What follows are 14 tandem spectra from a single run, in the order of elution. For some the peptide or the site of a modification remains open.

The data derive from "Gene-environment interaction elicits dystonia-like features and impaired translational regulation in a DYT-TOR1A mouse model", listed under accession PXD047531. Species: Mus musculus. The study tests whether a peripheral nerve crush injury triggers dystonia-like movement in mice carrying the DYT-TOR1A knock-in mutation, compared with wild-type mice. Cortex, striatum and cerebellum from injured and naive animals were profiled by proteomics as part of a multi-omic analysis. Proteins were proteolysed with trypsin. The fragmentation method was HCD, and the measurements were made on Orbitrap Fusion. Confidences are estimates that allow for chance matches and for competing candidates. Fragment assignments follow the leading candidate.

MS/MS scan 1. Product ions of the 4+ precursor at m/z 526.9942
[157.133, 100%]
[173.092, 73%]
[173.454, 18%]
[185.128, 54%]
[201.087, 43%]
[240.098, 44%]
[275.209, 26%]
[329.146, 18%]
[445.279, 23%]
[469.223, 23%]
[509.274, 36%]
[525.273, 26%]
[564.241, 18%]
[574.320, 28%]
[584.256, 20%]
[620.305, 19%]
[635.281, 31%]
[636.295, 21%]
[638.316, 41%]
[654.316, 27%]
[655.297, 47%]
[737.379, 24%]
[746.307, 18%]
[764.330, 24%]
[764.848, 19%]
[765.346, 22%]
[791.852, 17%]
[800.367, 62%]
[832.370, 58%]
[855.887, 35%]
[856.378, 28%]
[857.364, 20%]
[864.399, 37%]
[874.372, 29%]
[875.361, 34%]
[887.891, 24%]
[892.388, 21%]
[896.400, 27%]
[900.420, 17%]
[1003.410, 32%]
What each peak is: 157.133 [a2], 185.128 [b2], 275.209 [y2], 329.146 [internal AEQ], 445.279 [y4-64], 509.274 [y4], 564.241 [y9-17^2], 574.320 [y5-64], 620.305 [y5-18], 638.316 [y5], 737.379 [y6], 800.367 [y13-64^2], 832.370 [y13^2], 864.399 [y14-64^2], 887.891 [y14-17^2], 896.400 [y14^2], 900.420 [y7]
Best candidate: LAEQAERYDEM[Dioxidation]VESM[Oxidation]KK
Probability correct: 0.90
Modified residues: dioxidation on M11 and oxidation on M15 | Monoisotopic mass: 2103.9453 Da | Protein match: 14-3-3 protein epsilon (Ywhae, P62259) | Location: 13-29 | Taxon: Mus musculus | Order taken from the database: L1-A2, A5-E10, S14-M15

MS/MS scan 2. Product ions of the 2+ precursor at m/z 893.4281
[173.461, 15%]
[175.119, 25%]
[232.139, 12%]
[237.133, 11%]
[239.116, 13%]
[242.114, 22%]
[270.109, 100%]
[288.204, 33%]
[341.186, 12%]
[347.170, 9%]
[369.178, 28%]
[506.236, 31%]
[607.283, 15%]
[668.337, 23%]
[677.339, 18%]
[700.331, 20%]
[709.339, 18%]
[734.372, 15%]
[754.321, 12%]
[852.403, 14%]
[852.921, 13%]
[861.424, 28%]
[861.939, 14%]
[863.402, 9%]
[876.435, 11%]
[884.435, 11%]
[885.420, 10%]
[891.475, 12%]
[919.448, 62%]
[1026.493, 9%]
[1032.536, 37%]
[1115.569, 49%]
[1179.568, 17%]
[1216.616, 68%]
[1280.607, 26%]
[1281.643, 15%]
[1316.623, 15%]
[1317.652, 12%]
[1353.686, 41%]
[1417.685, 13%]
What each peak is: 175.119 [y1], 237.133 [internal VH], 239.116 [internal HT], 242.114 [a2], 270.109 [b2], 288.204 [y2], 341.186 [a3], 369.178 [b3], 506.236 [b4], 607.283 [b5], 677.339 [y12-64^2], 700.331 [y12-18^2], 709.339 [y12^2], 734.372 [y6], 754.321 [b6], 861.424 [prec-64^2], 919.448 [y8], 1032.536 [y9], 1115.569 [y10-64], 1179.568 [y10], 1216.616 [y11-64], 1280.607 [y11], 1353.686 [y12-64], 1417.685 [y12]
Best candidate: [Delta:H(2)C(2)]-NEVHTM[Oxidation]LGQSTEEIR
Probability correct: 0.85
Could also be: another sequence or form (0.15)
Modified residues: an acetaldehyde adduct on the N-terminus and oxidation on M6 | Monoisotopic mass: 1784.8363 Da | Protein match: Apolipoprotein E (Apoe, P08226) | Location: 130-144 | Taxon: Mus musculus | Order taken from the database: N1-E2, G8-Q9, S10-E13

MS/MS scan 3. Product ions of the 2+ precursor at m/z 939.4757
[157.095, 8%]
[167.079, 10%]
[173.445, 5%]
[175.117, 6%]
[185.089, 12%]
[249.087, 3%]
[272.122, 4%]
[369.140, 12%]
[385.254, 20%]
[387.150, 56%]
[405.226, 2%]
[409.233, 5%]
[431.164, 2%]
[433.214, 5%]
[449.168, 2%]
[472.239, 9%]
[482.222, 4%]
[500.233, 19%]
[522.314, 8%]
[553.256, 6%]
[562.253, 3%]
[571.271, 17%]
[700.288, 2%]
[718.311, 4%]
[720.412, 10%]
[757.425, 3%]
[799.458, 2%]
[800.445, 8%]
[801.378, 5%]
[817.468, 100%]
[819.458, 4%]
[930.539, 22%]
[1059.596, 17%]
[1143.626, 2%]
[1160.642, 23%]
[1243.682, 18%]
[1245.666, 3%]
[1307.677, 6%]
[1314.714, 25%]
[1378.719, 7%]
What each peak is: 157.095 [a2], 167.079 [b2-18], 175.117 [y1], 185.089 [b2], 272.122 [b3], 369.140 [b4-18], 385.254 [y3], 387.150 [b4], 449.168 [internal AM[Oxidation]TE], 472.239 [a5], 482.222 [b5-18], 500.233 [b5], 522.314 [y4], 553.256 [b6-18], 571.271 [b6], 700.288 [b7-18], 718.311 [b7], 720.412 [y6], 799.458 [y7-18], 800.445 [y7-17], 817.468 [y7], 930.539 [y8], 1059.596 [y9], 1143.626 [y10-17], 1160.642 [y10], 1243.682 [y11-64], 1307.677 [y11], 1314.714 [y12-64], 1378.719 [y12]
Best candidate: [Acetyl]-AASDIAM[Oxidation]TELPPTHPIR
Probability correct: 0.90
Modified residues: acetylation on the N-terminus and oxidation on M7 | Monoisotopic mass: 1876.9353 Da | Protein match: 14-3-3 protein epsilon (Ywhae, P62259) | Location: 154-170 | Taxon: Mus musculus | Order taken from the database: A1-A2, P12-T13, P15-I16

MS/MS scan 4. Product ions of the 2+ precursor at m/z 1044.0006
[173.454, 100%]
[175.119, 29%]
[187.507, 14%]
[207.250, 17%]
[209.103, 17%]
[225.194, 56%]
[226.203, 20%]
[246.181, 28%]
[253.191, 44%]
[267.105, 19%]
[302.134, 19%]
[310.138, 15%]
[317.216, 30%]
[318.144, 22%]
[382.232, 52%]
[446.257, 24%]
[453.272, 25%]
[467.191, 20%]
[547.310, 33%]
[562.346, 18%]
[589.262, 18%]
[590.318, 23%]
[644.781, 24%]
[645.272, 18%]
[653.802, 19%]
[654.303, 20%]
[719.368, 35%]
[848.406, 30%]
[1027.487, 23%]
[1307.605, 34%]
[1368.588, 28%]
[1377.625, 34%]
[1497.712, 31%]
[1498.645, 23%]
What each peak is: 209.103 [internal AH], 225.194 [a2], 246.181 [y2], 253.191 [b2], 302.134 [internal TEA], 317.216 [y3], 382.232 [b3], 446.257 [y4], 453.272 [b4], 467.191 [internal EAHE], 547.310 [y5], 590.318 [b5], 644.781 [b11-18^2], 653.802 [b11^2], 654.303 [b11^2 13C], 719.368 [b6], 848.406 [b7], 1377.625 [b12]
Best candidate: [Delta:H(2)C(2)]-LLEAHEEQNSEAYTEAVK
Probability correct: 0.90
Modified residues: an acetaldehyde adduct on the N-terminus | Monoisotopic mass: 2085.9855 Da | Protein match: Beta-soluble NSF attachment protein (Napb, P28663) | Location: 247-264 | Taxon: Mus musculus | Order taken from the database: L1-L2, Q8-E11, V17-K18

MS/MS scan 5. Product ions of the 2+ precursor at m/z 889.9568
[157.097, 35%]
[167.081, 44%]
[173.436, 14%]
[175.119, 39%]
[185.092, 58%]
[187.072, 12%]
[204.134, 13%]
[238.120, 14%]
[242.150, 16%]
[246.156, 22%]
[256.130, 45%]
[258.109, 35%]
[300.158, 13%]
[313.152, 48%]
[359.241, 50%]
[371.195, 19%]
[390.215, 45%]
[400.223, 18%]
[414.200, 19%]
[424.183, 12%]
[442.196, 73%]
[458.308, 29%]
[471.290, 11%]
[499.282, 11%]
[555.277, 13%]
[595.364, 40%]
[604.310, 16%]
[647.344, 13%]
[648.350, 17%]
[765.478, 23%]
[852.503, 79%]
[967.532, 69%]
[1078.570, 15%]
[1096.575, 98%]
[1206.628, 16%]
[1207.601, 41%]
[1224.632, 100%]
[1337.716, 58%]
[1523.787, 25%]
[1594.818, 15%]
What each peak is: 157.097 [a2], 167.081 [b2-18], 175.119 [y1], 185.092 [b2], 187.072 [internal GE], 238.120 [b3-18], 242.150 [internal LQ], 246.156 [y2], 256.130 [b3], 258.109 [internal QE], 313.152 [b4], 359.241 [y3], 371.195 [internal ELQ], 414.200 [a5], 424.183 [b5-18], 442.196 [b5], 458.308 [y4], 555.277 [b6], 595.364 [y5], 604.310 [y11-17^2], 765.478 [y7], 852.503 [y8], 967.532 [y9], 1078.570 [y10-18], 1096.575 [y10], 1206.628 [y11-18], 1207.601 [y11-17], 1224.632 [y11], 1337.716 [y12], 1523.787 [y14], 1594.818 [y15]
Best candidate: [Acetyl]-AAAGELQEDSGLHVLAR
Probability correct: 0.90
Modified residues: acetylation on the N-terminus | Monoisotopic mass: 1777.8959 Da | Protein match: EF hand domain containing 2 (Efhd2, Q8C845) | Location: 160-176 | Taxon: Mus musculus | Order taken from the database: A1-A2, G11-L12

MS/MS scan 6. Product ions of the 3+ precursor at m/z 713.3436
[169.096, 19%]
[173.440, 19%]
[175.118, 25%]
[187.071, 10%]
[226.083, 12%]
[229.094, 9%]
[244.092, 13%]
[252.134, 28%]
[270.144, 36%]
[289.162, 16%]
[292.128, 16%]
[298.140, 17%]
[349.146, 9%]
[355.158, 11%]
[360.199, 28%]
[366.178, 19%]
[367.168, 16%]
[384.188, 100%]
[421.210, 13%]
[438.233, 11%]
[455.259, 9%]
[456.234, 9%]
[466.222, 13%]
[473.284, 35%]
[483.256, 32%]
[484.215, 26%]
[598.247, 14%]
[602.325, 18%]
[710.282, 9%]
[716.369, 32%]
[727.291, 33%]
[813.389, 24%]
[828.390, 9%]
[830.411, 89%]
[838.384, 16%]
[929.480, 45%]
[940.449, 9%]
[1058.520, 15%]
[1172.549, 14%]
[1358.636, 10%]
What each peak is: 169.096 [internal PA], 175.118 [y1], 187.071 [internal EG], 226.083 [internal EN-18], 229.094 [internal NN], 244.092 [internal EN], 252.134 [b2-18], 270.144 [b2], 289.162 [y2], 298.140 [internal PAE], 355.158 [internal PAEG], 360.199 [y3], 366.178 [b3-18], 384.188 [b3], 455.259 [a4], 456.234 [y8-18^2], 473.284 [y4], 483.256 [b4], 598.247 [internal PAEGEN], 602.325 [y5], 716.369 [y6], 813.389 [y7-17], 828.390 [y15^2], 830.411 [y7], 929.480 [y8], 1058.520 [y9], 1358.636 [y12]
Best candidate: [Acetyl]-INNVPAEGENEVNNELANR
Probability correct: 0.80
Could also be: another sequence or form (0.20)

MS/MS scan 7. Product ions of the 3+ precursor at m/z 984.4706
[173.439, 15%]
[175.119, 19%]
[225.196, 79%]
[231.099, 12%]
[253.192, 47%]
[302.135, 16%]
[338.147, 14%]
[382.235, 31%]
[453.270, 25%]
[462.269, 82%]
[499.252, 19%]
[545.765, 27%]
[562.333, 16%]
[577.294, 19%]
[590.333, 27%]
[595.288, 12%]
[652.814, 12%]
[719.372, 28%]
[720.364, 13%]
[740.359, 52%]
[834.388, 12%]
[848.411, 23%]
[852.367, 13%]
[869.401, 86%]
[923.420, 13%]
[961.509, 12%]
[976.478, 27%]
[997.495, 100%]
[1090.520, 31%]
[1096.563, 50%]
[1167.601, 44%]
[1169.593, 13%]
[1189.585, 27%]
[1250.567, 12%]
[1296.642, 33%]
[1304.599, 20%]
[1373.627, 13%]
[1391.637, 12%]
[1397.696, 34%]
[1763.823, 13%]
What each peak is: 175.119 [y1], 225.196 [a2], 231.099 [internal TE], 253.192 [b2], 302.135 [internal VDS], 338.147 [internal EAH], 382.235 [b3], 453.270 [b4], 462.269 [y4], 499.252 [y8^2], 545.765 [b9^2], 562.333 [a5], 577.294 [y5], 590.333 [b5], 595.288 [b10^2], 652.814 [b11^2], 719.372 [b6], 740.359 [y6], 848.411 [b7], 852.367 [y7-17], 869.401 [y7], 976.478 [b8], 997.495 [y8], 1090.520 [b9], 1096.563 [y9], 1167.601 [y10], 1189.585 [b10], 1296.642 [y11], 1304.599 [b11], 1373.627 [b12-18], 1391.637 [b12], 1397.696 [y12]
Best candidate: [Delta:H(2)C(2)]-LLEAHEEQNVDSYTEAVKEYDSISR
Probability correct: 0.85
Could also be: another sequence or form (0.15)
Modified residues: an acetaldehyde adduct on the N-terminus | Monoisotopic mass: 2950.3832 Da | Protein match: Alpha-soluble NSF attachment protein (Napa, Q9DB05) | Location: 247-271 | Taxon: Mus musculus | Order taken from the database: L1-L2, S22-S24

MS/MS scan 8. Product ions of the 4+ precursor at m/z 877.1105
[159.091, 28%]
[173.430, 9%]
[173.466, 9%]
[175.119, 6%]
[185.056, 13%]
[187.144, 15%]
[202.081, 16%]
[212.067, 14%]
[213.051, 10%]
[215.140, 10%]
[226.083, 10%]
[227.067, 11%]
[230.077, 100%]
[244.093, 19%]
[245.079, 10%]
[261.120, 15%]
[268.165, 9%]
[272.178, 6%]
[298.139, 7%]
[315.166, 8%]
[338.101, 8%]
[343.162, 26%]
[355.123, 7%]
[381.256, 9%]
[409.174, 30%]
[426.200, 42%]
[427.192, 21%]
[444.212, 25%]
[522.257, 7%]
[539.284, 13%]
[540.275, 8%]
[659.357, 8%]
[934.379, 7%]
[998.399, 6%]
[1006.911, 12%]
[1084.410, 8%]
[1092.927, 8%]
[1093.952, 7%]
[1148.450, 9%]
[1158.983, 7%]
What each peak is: 159.091 [immonium W], 187.144 [internal LT-28], 202.081 [a2], 212.067 [b2-18], 213.051 [b2-17], 215.140 [internal LT], 227.067 [internal ED-18], 230.077 [b2], 244.093 [y2-17], 245.079 [internal ED], 261.120 [y2], 315.166 [a3], 343.162 [b3], 426.200 [b4-18], 444.212 [b4], 539.284 [b5-18], 540.275 [b5-17], 998.399 [y17-17^2], 1006.911 [y17^2], 1084.410 [y19-17^2], 1092.927 [y19^2], 1148.450 [y20-17^2]
Best candidate: DNLTLWTSDM[Oxidation]QGDGEEQNKEALQDVEDENQ with a calcium ion in place of two protons (+37.947 Da) (unlocalised)
Probability correct: 0.30
Could also be: DNLTLW[Oxidation]TSDMQGDGEEQNKEALQDVEDENQ plus a calcium ion in place of two protons (+37.947 Da), site not determined (0.10); another sequence or form (0.60)
Localization is not certain.

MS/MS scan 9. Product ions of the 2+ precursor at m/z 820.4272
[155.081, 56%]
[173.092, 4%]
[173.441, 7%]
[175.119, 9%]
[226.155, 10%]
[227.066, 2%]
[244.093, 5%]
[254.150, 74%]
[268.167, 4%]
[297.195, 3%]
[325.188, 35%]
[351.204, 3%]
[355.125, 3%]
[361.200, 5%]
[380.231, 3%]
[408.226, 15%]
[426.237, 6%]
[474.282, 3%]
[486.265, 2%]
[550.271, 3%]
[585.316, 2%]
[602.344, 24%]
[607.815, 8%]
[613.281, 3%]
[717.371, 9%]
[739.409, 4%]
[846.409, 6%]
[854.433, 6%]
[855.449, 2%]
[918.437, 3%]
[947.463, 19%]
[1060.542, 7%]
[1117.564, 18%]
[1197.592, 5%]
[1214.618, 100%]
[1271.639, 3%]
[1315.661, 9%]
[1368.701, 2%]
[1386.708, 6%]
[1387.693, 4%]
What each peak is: 155.081 [b2], 173.092 [internal AT], 175.119 [y1], 226.155 [a3], 244.093 [internal DQ], 254.150 [b3], 268.167 [internal PGL], 297.195 [a4], 325.188 [b4], 361.200 [y2], 408.226 [b5-18], 426.237 [b5], 474.282 [y3], 550.271 [y9-18^2], 585.316 [y4-17], 602.344 [y4], 607.815 [y10^2], 613.281 [internal PGLTED], 717.371 [y5], 846.409 [y6], 947.463 [y7], 1060.542 [y8], 1117.564 [y9], 1197.592 [y10-17], 1214.618 [y10], 1315.661 [y11], 1368.701 [y12-18], 1386.708 [y12]
Best candidate: [Delta:H(2)C(2)]-AGVATPGLTEDQLWR
Probability correct: 0.90
Modified residues: an acetaldehyde adduct on the N-terminus | Monoisotopic mass: 1638.8366 Da | Protein match: Sideroflexin-3 (Sfxn3, Q91V61) | Location: 55-69 | Taxon: Mus musculus | Order taken from the database: A1-G2

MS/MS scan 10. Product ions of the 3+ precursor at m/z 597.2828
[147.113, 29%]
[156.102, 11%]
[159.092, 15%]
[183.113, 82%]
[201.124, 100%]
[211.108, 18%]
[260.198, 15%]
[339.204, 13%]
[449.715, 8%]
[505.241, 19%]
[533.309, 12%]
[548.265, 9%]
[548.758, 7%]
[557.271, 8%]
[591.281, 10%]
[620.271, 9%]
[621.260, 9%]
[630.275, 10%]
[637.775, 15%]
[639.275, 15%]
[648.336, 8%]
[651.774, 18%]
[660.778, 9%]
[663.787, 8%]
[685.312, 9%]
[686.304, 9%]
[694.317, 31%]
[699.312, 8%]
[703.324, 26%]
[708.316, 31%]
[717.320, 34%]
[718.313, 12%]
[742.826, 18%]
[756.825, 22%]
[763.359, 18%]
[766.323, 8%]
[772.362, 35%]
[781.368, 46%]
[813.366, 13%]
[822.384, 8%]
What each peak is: 147.113 [y1], 159.092 [immonium W], 201.124 [a2], 211.108 [b2-18], 260.198 [y2], 505.241 [b9-18^2], 533.309 [y4], 548.265 [b5], 591.281 [prec-18^3], 620.271 [b11-18^2], 648.336 [y5], 663.787 [b12-18^2], 694.317 [y11-18^2], 703.324 [y11^2], 756.825 [b13-18^2], 763.359 [y6], 772.362 [y13-18^2], 781.368 [y13^2], 813.366 [b14-18^2], 822.384 [y14-17^2]
Best candidate: EVGVYEALKDDSWLK, carrying a calcium ion in place of two protons (+37.947 Da) at an undetermined site
Probability correct: 0.90
Protein match: Malate dehydrogenase, cytoplasmic (Mdh1, P14152) | Location: 206-220 | Taxon: Mus musculus

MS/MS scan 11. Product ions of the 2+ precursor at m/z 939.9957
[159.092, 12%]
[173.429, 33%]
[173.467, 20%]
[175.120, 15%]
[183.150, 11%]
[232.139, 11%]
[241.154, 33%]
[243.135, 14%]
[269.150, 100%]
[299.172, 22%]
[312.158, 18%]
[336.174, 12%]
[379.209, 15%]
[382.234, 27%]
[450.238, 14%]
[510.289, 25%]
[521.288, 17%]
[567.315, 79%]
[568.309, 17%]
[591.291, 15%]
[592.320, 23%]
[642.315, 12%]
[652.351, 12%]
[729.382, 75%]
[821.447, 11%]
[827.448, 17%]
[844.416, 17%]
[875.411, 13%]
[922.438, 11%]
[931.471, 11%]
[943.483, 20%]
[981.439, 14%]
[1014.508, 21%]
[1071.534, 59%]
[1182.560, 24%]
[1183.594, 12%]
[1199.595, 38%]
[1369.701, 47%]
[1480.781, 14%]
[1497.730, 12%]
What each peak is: 175.120 [y1], 232.139 [y2], 241.154 [a2], 243.135 [internal EL], 269.150 [b2], 299.172 [internal LQG], 379.209 [y3], 382.234 [b3], 450.238 [y4], 510.289 [b4], 521.288 [y5], 567.315 [b5], 591.291 [y12-18^2], 592.320 [y6], 729.382 [y7], 844.416 [y8], 931.471 [prec-17^2], 943.483 [y9], 1014.508 [y10], 1071.534 [y11], 1182.560 [y12-17], 1199.595 [y12], 1369.701 [y14], 1497.730 [y15]
Best candidate: [Delta:H(2)C(2)]-LELQGIQGAVDHAAAFGR
Probability correct: 0.90
Modified residues: an acetaldehyde adduct on the N-terminus | Monoisotopic mass: 1877.9748 Da | Protein match: Glyoxalase domain-containing protein 4 (Glod4, Q9CPV4) | Location: 184-201 | Taxon: Mus musculus | Order taken from the database: L1-E2

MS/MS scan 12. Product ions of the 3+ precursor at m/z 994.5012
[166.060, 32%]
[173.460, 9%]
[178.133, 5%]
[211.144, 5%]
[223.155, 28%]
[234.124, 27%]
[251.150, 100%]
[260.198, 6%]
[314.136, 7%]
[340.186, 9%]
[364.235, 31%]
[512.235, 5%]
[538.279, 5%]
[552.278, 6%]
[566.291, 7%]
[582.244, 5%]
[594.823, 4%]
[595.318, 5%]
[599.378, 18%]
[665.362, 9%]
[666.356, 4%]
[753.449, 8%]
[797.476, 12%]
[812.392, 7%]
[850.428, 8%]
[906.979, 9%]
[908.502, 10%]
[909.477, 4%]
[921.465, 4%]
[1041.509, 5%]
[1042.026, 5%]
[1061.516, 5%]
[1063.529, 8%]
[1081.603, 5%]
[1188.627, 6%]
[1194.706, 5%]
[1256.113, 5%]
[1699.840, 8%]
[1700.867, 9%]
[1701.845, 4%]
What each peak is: 211.144 [internal LP], 223.155 [a2], 251.150 [b2], 260.198 [y2], 314.136 [internal PTD], 340.186 [internal PLE], 364.235 [b3], 566.291 [b5], 599.378 [y5], 665.362 [b6], 797.476 [y7], 812.392 [b7], 908.502 [y8-17], 1194.706 [y11]
Best candidate: IHISDVM[Oxidation]PTDLPGLEDLGVQPTPLELK with a calcium ion in place of two protons (+37.947 Da) (unlocalised)
Probability correct: 0.40
Could also be: another sequence or form (0.60)

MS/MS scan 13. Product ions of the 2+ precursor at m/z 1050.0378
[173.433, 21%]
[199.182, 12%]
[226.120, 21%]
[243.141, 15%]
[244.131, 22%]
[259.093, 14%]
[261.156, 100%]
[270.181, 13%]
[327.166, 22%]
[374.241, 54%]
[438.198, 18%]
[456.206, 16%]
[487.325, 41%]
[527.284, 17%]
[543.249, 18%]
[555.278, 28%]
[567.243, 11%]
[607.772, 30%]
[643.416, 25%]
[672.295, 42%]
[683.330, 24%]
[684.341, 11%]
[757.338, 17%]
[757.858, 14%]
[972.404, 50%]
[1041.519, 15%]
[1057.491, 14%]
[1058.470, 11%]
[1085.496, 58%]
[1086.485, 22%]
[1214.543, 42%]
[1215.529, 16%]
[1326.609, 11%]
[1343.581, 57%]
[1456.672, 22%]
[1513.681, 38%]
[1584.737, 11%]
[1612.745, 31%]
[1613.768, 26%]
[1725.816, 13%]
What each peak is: nothing assigned
Best candidate: none found

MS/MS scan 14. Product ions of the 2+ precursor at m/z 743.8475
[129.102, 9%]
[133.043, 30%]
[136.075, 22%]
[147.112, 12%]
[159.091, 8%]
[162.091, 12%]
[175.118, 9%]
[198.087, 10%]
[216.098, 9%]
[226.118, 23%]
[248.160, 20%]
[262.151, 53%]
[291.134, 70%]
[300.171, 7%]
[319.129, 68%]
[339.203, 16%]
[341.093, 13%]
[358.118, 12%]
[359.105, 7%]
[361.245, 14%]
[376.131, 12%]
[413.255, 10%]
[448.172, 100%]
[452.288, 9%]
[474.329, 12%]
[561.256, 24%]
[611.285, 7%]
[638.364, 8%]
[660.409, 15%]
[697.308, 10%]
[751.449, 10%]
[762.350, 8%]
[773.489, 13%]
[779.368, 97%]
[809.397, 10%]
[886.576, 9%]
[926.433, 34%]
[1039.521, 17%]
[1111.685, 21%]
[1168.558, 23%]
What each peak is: 136.075 [immonium Y], 162.091 [a1], 175.118 [y1], 262.151 [y2], 291.134 [a2], 319.129 [b2], 448.172 [b3], 561.256 [b4], 779.368 [y7], 926.433 [y8], 1039.521 [y9], 1168.558 [y10]
Best candidate: [Delta:H(2)C(2)]-YEELFPAFSDSR
Probability correct: 0.85
Could also be: another sequence or form (0.15)
Modified residues: an acetaldehyde adduct on the N-terminus | Monoisotopic mass: 1485.6776 Da | Protein match: Alpha-soluble NSF attachment protein (Napa, Q9DB05) | Location: 228-239 | Taxon: Mus musculus | Order taken from the database: Y1-E2, P6-D10